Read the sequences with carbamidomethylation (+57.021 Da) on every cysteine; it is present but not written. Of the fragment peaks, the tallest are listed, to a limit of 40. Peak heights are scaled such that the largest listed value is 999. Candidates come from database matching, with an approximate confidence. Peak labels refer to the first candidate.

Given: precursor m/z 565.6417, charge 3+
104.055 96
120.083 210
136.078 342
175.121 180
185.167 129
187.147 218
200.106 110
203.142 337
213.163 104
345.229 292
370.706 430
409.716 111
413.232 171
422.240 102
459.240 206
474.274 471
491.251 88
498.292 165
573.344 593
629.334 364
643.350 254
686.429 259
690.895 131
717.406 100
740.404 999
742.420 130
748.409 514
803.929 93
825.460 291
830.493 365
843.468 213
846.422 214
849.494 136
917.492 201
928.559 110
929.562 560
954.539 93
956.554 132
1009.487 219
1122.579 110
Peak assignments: 175.121 is y1, 345.229 is y3, 474.274 is y4, 573.344 is y5, 686.429 is y6, 849.494 is y7, 690.895 is y11²⁺, 748.409 is y12²⁺, 200.106 is b2, 846.422 is b7, 1009.487 is b8, 1122.579 is b9, 803.929 is y13-NH3²⁺, 120.083 is immonium F, 136.078 is immonium Y
Peptide candidates:
1. AQDDRLFYLVEGIR (almost certain)
Modifications: none | Bonds covered: 8 of 13 | Organism: Carnobacterium divergens

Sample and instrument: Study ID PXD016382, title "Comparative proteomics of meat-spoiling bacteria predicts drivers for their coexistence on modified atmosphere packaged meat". Conditions of this sample: material: bacterial cells; medium: meat simulation medium; time: exponential growth phase. Proteins were subjected to digestion with trypsin. Which instrument and fragmentation? Q Exactive HF-X and HCD.